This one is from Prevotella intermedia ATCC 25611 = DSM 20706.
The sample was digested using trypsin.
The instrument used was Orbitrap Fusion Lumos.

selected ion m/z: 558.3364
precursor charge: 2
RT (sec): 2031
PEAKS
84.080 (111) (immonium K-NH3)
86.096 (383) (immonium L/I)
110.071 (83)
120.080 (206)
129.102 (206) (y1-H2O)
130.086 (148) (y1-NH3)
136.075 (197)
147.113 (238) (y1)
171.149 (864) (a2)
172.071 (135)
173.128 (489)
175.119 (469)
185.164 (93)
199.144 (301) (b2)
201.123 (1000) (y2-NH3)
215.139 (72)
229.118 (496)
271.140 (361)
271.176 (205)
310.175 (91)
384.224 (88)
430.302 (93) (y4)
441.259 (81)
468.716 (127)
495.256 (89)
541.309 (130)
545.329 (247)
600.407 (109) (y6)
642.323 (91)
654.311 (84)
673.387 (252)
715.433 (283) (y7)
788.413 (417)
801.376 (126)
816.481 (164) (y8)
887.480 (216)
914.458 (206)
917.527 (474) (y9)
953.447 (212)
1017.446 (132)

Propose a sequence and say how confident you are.
VVTTN[+0.9840]GILVAK
Posterior probability: 99%

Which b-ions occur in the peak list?
b2.

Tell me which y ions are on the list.
y1, y4, y6, y7, y8 and y9.